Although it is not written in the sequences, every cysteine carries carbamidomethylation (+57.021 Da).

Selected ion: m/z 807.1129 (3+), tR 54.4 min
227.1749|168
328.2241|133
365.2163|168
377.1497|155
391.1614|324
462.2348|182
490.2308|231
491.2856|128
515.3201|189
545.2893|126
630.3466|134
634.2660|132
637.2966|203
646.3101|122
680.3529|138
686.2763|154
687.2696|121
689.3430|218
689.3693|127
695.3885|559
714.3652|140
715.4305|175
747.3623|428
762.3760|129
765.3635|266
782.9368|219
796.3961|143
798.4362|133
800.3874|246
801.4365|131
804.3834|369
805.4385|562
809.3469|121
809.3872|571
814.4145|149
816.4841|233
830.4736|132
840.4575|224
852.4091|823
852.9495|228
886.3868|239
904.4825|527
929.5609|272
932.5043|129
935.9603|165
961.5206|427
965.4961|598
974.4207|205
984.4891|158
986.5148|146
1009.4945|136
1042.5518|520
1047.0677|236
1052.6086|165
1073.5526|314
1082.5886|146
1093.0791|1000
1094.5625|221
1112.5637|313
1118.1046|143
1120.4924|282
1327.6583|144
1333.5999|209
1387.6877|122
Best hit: LAAASYWKPQSSSLLTSLPSIAK
Estimated probability: 0.90
Other contenders: none found
PTMs: none
Elemental formula: C111H179N27O33
Theoretical neutral mass: 2418.3159 Da
Precursor error: +0.4 ppm
Share of listed intensity explained: 19%
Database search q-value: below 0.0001
Observed mass: 2418.317 Da
Assignments:
227.1749|168 <n/a>
328.2241|133 <n/a>
365.2163|168 <n/a>
377.1497|155 <n/a>
391.1614|324 <n/a>
462.2348|182 <n/a>
490.2308|231 <n/a>
491.2856|128 <n/a>
515.3201|189 <y5>
545.2893|126 <n/a>
630.3466|134 <n/a>
634.2660|132 <n/a>
637.2966|203 <n/a>
646.3101|122 <n/a>
680.3529|138 <n/a>
686.2763|154 <n/a>
687.2696|121 <n/a>
689.3430|218 <b13^2+>
689.3693|127 <n/a>
695.3885|559 <n/a>
714.3652|140 <n/a>
715.4305|175 <y7>
747.3623|428 <n/a>
762.3760|129 <n/a>
765.3635|266 <n/a>
782.9368|219 <n/a>
796.3961|143 <n/a>
798.4362|133 <n/a>
800.3874|246 <n/a>
801.4365|131 <precursor-NH3^3+>
804.3834|369 <n/a>
805.4385|562 <n/a>
809.3469|121 <n/a>
809.3872|571 <n/a>
814.4145|149 <n/a>
816.4841|233 <y8>
830.4736|132 <n/a>
840.4575|224 <n/a>
852.4091|823 <n/a>
852.9495|228 <b16^2+>
886.3868|239 <n/a>
904.4825|527 <n/a>
929.5609|272 <y9>
932.5043|129 <n/a>
935.9603|165 <n/a>
961.5206|427 <n/a>
965.4961|598 <n/a>
974.4207|205 <n/a>
984.4891|158 <n/a>
986.5148|146 <n/a>
1009.4945|136 <n/a>
1042.5518|520 <n/a>
1047.0677|236 <y19^2+>
1052.6086|165 <n/a>
1073.5526|314 <n/a>
1082.5886|146 <y20^2+>
1093.0791|1000 <b21-NH3^2+>
1094.5625|221 <n/a>
1112.5637|313 <n/a>
1118.1046|143 <y21^2+>
1120.4924|282 <n/a>
1327.6583|144 <n/a>
1333.5999|209 <n/a>
1387.6877|122 <n/a>

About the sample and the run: Species sampled: Arabidopsis thaliana. Conditions of this sample: extract: IgG bead affinity purification, in-gel tryptic digest. The protease used was trypsin. Instrument | maXis.